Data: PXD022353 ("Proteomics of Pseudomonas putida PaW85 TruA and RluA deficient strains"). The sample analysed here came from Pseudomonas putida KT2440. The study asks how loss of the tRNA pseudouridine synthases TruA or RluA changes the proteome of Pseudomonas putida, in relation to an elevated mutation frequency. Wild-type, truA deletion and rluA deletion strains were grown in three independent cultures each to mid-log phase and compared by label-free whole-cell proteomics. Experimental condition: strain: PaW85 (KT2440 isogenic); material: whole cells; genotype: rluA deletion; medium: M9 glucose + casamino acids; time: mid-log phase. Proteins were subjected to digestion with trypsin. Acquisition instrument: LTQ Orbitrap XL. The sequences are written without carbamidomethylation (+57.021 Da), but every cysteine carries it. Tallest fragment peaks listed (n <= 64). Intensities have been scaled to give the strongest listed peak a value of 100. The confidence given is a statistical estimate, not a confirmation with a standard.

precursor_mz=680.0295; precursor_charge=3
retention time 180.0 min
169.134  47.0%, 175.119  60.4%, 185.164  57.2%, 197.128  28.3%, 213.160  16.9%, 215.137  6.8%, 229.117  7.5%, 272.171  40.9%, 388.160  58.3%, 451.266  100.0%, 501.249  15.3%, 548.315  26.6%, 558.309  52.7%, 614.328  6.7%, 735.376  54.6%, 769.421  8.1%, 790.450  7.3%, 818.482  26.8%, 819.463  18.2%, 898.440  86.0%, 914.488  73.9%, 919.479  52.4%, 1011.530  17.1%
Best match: SYHLIIGDKLYSSWSLR [good]
Modified residues: none; Backbone bonds with an ion: 7 of 16; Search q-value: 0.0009; From protein: Glutathione S-transferase family protein (PP_1347, Q88N68); Protein's organism: Pseudomonas putida; Precursor neutral mass: 2037.067 Da; Order not shown by the fragments: S1-H3, I6-K9, S12-L16
Ions assigned:
169.134  47.0% unknown, 175.119  60.4% y1, 185.164  57.2% unknown, 197.128  28.3% unknown, 213.160  16.9% unknown, 215.137  6.8% unknown, 229.117  7.5% unknown, 272.171  40.9% unknown, 388.160  58.3% b3, 451.266  100.0% unknown, 501.249  15.3% b4, 548.315  26.6% unknown, 558.309  52.7% unknown, 614.328  6.7% b5, 735.376  54.6% y6, 769.421  8.1% y13(2+), 790.450  7.3% unknown, 818.482  26.8% unknown, 819.463  18.2% unknown, 898.440  86.0% y7, 914.488  73.9% unknown, 919.479  52.4% unknown, 1011.530  17.1% y8